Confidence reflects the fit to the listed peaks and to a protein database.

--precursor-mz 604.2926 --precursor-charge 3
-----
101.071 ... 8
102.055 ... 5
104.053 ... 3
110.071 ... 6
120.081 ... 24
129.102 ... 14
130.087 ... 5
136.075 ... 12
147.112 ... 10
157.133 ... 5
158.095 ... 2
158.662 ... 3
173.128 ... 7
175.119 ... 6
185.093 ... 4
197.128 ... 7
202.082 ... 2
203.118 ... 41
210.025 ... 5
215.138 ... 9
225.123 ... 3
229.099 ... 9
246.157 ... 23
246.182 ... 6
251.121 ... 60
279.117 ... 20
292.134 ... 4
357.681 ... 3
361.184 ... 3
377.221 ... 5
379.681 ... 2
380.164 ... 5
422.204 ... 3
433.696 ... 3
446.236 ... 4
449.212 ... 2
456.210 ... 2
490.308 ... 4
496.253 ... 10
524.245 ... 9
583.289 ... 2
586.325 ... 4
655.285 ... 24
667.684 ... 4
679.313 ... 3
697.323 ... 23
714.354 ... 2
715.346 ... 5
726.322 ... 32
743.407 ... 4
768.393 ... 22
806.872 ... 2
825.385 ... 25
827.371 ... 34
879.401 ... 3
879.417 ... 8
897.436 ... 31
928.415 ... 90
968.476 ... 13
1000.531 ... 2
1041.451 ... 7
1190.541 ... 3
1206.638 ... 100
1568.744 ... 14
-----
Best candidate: ELDRSNQAEYDLMVK [secure]
Modified residues: none
Calculated mass: 1809.8567 Da
Matched intensity: 30%
Source protein: Protocadherin Fat 1 (FAT1, Q14517)
Location: 1624-1638
Measured neutral mass: 1809.856 Da
Peak assignments:
ion	m/z
Q immonium	101.07
a1	102.06
M immonium	104.05
y1-H2O	129.10
y1-NH3	130.09
Y immonium	136.08
y1	147.11
a2	215.14
b2-H2O	225.12
y2	246.18
y3	377.22
b7^2	422.20
b8-NH3^2	449.21
y4	490.31
b4-H2O	496.25
b5-H2O	583.29
b6-H2O	697.32
b6	715.35
y6	768.39
b7-H2O	825.39
y7-H2O	879.42
y7	897.44
y8	968.48
y13	1568.74

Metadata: Biological source: Homo sapiens. Experimental condition: strain: HCT116; material: cells; treatment: DSP crosslinking; extract: immunoprecipitation, on-bead tryptic digest. The proteins underwent trypsin digestion. Instrument for these spectra: Q Exactive Plus. Fragments with a clear isotope pattern were recalculated as singly charged ions.